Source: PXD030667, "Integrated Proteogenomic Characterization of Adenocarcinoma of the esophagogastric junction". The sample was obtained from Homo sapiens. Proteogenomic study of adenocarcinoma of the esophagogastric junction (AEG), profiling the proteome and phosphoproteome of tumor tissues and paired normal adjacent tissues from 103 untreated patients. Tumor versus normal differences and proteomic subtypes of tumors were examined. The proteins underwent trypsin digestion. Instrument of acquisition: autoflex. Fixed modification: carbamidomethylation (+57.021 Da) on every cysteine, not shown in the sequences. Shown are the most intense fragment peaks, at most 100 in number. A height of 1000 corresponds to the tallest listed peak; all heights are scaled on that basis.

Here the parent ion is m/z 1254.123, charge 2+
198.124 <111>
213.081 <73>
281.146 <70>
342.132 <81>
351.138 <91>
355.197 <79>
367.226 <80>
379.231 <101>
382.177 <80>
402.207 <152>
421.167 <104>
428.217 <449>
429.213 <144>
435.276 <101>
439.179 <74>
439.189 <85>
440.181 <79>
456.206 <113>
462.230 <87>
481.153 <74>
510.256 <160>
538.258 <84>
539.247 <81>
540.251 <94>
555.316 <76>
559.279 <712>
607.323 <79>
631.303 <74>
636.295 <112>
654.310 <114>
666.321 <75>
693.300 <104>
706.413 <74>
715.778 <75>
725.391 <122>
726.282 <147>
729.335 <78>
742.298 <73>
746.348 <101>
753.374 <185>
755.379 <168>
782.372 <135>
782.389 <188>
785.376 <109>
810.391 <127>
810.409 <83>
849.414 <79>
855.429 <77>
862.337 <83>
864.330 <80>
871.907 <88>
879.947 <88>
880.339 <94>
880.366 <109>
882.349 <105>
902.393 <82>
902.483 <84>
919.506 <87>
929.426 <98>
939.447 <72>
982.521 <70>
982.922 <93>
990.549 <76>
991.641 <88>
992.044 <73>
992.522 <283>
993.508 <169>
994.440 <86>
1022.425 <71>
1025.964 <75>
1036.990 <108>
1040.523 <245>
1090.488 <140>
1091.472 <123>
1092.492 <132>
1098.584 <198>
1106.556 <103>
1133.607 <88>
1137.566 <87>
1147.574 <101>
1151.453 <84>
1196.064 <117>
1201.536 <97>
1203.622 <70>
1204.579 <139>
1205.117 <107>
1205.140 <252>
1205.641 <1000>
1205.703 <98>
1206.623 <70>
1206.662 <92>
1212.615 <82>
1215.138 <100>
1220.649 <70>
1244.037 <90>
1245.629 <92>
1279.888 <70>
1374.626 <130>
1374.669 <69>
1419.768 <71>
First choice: SKPDPEVGPLLGVQPLPGS(+79.97)PTADR
Certainty: 90%
Not ruled out: none found
Chemical formula: C107H176N29O38P
Calculated monoisotopic mass: 2506.2469 Da
Explained intensity: 32%
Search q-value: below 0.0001
Protein match: Zinc finger and BTB domain-containing protein 3 (ZBTB3, Q9H5J0)
Protein positions: 531-554
Taxon: Homo sapiens
Measured neutral mass: 2506.231 Da
Annotated peaks:
198.12 → b2-H2O
428.22 → b4
439.18 → int PDPE
462.23 → y4
559.28 → y5
636.30 → b6-H2O
654.31 → b6
726.28 → y6
753.37 → b7
782.37 → y8-H3PO4
810.39 → b8
862.34 → y8-H2O
880.37 → y8
992.52 → y10-H3PO4
1040.52 → y20++
1090.49 → y10
1133.61 → b11
1137.57 → y22-H2O++
1201.54 → y11-NH3
1205.14 → parent-H3PO4++
1245.63 → parent-NH3++
1374.63 → y13